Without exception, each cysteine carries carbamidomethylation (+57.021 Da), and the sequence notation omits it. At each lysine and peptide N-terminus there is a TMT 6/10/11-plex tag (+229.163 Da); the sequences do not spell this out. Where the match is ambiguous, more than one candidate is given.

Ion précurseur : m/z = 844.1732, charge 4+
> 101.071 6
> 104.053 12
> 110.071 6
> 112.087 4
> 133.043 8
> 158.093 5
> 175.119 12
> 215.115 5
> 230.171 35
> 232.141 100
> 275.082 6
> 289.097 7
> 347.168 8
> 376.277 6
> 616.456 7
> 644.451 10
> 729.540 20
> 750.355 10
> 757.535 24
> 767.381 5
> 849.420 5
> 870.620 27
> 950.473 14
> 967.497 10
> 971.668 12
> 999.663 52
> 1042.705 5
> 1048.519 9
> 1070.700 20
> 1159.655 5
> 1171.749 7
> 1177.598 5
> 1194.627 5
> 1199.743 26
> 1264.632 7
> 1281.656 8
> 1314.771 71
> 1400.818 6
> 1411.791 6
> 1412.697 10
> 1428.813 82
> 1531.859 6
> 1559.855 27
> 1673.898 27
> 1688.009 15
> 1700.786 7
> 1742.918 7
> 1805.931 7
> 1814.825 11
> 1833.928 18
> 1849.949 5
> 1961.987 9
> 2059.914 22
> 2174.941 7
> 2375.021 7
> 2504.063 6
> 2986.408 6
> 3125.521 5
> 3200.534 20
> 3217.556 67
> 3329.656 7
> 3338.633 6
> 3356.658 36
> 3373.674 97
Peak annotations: 101.071 [immonium Q] | 104.053 [immonium M] | 112.087 [immonium R-NH3] | 133.043 [immonium C(cam)] | 158.093 [y1-NH3] | 175.119 [y1] | 215.115 [y2-NH3] | 230.171 [tag ion] | 232.141 [y2] | 275.082 [int. NC] | 289.097 [int. CQ] | 347.168 [y3] | 616.456 [a2] | 644.451 [b2] | 729.540 [a3] | 750.355 [y6-NH3] | 757.535 [b3] | 767.381 [y6] | 849.420 [y7-NH3] | 870.620 [b4] | 950.473 [y8-NH3] | 967.497 [y8] | 971.668 [a5] | 999.663 [b5] | 1042.705 [a6] | 1070.700 [b6] | 1171.749 [a7] | 1177.598 [y10-NH3] | 1194.627 [y10] | 1199.743 [b7] | 1264.632 [y11-NH3] | 1281.656 [y11] | 1314.771 [b8] | 1400.818 [a9] | 1411.791 [b9-NH3] | 1412.697 [y12] | 1428.813 [b9] | 1531.859 [a10] | 1559.855 [b10] | 1673.898 [b11] | 1700.786 [y14] | 1805.931 [a12] | 1814.825 [y15] | 1833.928 [b12] | 1961.987 [b13] | 2059.914 [y17] | 2174.941 [y18] | 2375.021 [y20] | 2504.063 [y21] | 3125.521 [b23-NH3] | 3373.674 [prec]
Proposed peptide: GKLIEAEDNMNCQMSNITVTYRDGR
Confidence: 0.99
Mods: only the fixed ones
Formula: C134[13C]8H235N39[15N]2O47S3
Precursor error: +0.2 ppm
Share of listed intensity explained: 82%
Backbone bonds with an ion: 19 of 24
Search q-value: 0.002
From protein: Small nuclear ribonucleoprotein Sm D3 (SNRPD3, P62318)
Position in protein: 30-54
Protein's organism: Homo sapiens
Residues whose order the peaks leave open: G1-K2, N16-I17, T18-V19, T20-R22

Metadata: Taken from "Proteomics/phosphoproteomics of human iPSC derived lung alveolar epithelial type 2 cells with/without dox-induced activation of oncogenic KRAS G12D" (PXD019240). Taxon: Homo sapiens. Cleavage enzyme: trypsin. For these measurements the instrument was Q Exactive HF-X. Fragment peaks have been charge-reduced to 1+ wherever their charge could be determined.